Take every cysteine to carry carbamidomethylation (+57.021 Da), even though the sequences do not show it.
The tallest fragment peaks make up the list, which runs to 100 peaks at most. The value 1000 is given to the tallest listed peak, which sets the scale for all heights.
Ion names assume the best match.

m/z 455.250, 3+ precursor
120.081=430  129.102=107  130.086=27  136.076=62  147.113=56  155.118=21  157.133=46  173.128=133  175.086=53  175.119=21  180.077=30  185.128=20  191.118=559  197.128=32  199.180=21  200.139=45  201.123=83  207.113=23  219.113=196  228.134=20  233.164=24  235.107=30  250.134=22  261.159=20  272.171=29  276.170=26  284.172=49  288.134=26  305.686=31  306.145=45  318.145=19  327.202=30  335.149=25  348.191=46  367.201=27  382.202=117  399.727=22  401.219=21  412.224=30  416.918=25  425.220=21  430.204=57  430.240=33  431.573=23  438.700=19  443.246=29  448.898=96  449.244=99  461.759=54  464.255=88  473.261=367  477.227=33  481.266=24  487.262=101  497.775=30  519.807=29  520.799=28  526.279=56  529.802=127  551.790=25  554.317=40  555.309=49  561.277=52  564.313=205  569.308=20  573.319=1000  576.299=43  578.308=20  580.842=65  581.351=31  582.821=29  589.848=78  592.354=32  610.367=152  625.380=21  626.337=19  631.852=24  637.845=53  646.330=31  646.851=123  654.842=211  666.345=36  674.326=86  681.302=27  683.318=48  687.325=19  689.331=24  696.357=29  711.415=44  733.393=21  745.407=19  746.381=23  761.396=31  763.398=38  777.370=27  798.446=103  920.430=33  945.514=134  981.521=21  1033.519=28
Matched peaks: {"573.319": "y10²⁺", "191.118": "a2", "120.081": "imm F", "473.261": "y8²⁺", "564.313": "y10-H2O²⁺", "219.113": "b2", "610.367": "y5", "945.514": "y8", "173.128": "int(SI-CO)", "529.802": "y9²⁺", "646.851": "y11²⁺", "129.102": "y1-H2O", "798.446": "y7", "449.244": "precursor-H2O³⁺", "464.255": "y8-H2O²⁺", "201.123": "int(SI)", "147.113": "y1", "637.845": "y11-H2O²⁺", "284.172": "y2", "348.191": "int(FSI)", "306.145": "b3", "711.415": "y6", "592.354": "y5-H2O", "305.686": "y5²⁺", "235.107": "int(FS)", "327.202": "int(PTK)", "520.799": "y9-H2O²⁺", "130.086": "y1-NH3", "288.134": "b3-H2O", "233.164": "int(IF-CO)", "431.573": "y11³⁺", "207.113": "int(FS-CO)", "399.727": "y7²⁺", "401.219": "b4-H2O", "261.159": "int(IF)"}
Best match: AFSIFSTPTKHK
P(correct): 0.99
Mods: none
Formula: C64H98N16O17
Matched intensity: 64%
Bond coverage: 9 of 11
Measured neutral mass: 1362.728 Da
Residues the ladder does not order: P8-K10

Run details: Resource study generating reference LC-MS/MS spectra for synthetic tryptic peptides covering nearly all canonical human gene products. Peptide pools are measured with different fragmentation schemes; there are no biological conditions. Sample conditions: run type: standard. Fragmentation mode: HCD. Source: synthetic peptides.